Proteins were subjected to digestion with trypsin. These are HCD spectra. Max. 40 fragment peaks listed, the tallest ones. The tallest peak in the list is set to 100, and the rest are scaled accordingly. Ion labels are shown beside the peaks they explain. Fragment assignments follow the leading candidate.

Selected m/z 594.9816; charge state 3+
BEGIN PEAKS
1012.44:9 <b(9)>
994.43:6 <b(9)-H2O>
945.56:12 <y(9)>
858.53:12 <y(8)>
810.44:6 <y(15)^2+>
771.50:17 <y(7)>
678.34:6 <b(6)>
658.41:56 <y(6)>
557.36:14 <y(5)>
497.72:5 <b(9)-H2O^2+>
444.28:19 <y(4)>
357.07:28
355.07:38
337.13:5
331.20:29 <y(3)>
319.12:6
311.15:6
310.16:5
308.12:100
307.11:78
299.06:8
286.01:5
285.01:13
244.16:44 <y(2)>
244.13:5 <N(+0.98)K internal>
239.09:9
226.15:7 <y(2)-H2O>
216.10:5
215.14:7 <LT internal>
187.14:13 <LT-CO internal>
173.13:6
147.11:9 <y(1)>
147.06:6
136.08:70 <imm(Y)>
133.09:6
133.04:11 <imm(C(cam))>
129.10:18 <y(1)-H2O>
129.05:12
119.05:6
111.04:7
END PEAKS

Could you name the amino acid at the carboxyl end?
Lysine, written K.

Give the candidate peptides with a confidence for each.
{"YN(+0.98)KGLTC(+57.02)SSITILSPK": "secure, 99%"}

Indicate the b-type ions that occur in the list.
b6 and b9.

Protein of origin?
Kallikrein-10 (KLK10, O43240), residues 184 to 199.

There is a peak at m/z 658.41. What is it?
m/z 658.41 = y(6); the last 6 residues (TILSPK), charge 1+.